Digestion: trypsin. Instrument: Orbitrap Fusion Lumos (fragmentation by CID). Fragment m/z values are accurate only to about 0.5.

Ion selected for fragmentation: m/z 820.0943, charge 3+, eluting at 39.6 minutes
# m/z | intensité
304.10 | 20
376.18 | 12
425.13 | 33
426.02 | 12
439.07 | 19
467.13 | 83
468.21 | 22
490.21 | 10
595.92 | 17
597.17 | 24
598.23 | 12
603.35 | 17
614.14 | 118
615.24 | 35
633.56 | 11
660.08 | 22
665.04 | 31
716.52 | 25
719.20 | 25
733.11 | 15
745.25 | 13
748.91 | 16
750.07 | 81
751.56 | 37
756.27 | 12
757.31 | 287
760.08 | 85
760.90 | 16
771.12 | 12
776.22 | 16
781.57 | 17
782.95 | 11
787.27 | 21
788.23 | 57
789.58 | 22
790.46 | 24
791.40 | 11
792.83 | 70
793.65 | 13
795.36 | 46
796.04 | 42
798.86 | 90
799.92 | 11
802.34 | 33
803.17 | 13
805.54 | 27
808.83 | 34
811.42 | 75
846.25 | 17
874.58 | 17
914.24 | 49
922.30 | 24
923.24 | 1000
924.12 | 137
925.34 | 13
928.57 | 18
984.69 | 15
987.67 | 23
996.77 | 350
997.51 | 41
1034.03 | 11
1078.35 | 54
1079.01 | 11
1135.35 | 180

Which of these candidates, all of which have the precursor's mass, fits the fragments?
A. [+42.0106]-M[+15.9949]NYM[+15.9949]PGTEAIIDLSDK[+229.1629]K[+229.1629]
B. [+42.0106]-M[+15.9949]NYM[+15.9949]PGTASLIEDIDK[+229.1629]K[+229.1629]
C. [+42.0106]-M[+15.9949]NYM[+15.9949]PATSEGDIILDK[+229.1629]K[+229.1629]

B
Counting the matched b and y ions gives 14 for A, 17 for B and 13 for C.

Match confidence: 99%
Labelled peaks:
923.24	y13^2
996.77	y14^2
757.31	y16^3
1135.35	y16^2
614.14	b4
760.08	y9^2
467.13	b3
1078.35	y15^2
795.36	y10^2
615.24	b4 13C
719.20	y15^3
922.30	b8-H2O
597.17	b4-NH3
987.67	y14-H2O^2
660.08	y7^2
468.21	b3 13C
598.23	b4-NH3 13C